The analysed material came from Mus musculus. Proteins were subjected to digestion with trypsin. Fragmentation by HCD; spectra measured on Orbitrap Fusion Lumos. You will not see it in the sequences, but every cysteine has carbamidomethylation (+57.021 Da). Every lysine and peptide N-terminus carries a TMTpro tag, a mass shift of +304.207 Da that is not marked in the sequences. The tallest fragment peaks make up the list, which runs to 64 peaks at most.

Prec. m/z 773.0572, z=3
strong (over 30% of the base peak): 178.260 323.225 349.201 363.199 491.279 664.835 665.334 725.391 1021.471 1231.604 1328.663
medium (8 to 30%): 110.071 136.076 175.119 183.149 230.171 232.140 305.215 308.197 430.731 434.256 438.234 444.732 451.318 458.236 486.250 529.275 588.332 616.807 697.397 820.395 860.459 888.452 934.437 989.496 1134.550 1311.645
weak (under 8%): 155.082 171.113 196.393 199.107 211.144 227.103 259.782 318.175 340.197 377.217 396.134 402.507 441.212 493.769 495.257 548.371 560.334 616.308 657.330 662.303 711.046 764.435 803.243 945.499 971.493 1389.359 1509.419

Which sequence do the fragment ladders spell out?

Precursor record: m/z 773.0572 | charge 3+ | neutral mass 2316.150 Da.

y ions read from the C-terminal end; the starting point is water plus a proton (19.018):
y1 175.119: +156.101 = R
y2 232.140: +57.021 = G
y4 458.236: +226.096 = tentatively E + P, order unknown
y5 529.275: +71.039 = A
y6 657.330: +128.055 = Q
y7 820.395: +163.065 = Y
y8 934.437: +114.042 = N
y9 1021.471: +87.034 = S
y10 1134.550: +113.079 = L/I
y11 1231.604: +97.054 = P
y12 1328.663: +97.059 = P
How far from the last y ion to MH+? 988.49 = a gap, not read here

b-ion series, N-terminus onward, starting at 1.007 (a proton):
b1 434.256: +433.249 = E with the terminal +304.21
b2 491.279: +57.023 = G
b3 588.332: +97.053 = P
b4 725.391: +137.059 = H
b5 888.452: +163.061 = Y
b6 989.496: +101.044 = T

From these steps alone: EGPHYTPPLSNYQA<226.096>GR. L stands for leucine or isoleucine, which have the same mass.

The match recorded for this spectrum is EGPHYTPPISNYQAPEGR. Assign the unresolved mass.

PE weighs 226.095, for the gap of 226.096.
Total: 2316.146 Da calculated, 2316.150 Da from the precursor.

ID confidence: almost certain, 99%
Fragment matches: 110.071 = immonium H, 136.076 = immonium Y, 155.082 = GP internal, 171.113 = TP-CO internal, 175.119 = y1, 183.149 = PI-CO internal, 199.107 = TP internal, 211.144 = PI internal, 227.103 = PE internal, 232.140 = y2, 305.215 = cleaved tag, 308.197 = PPI internal, 363.199 = b4^2+, 434.256 = b1, 441.212 = y4-NH3, 444.732 = b5^2+, 458.236 = y4, 486.250 = b6-H2O^2+, 491.279 = b2, 495.257 = b6^2+, 529.275 = y5, 560.334 = a3, 588.332 = b3, 616.308 = y11^2+, 616.807 = y11^2+ iso1, 657.330 = y6, 664.835 = y12^2+, 665.334 = y12^2+ iso1, 697.397 = a4, 725.391 = b4, 820.395 = y7, 860.459 = a5, 888.452 = b5, 934.437 = y8, 971.493 = b6-H2O, 989.496 = b6, 1021.471 = y9, 1134.550 = y10, 1231.604 = y11, 1311.645 = y12-NH3, 1328.663 = y12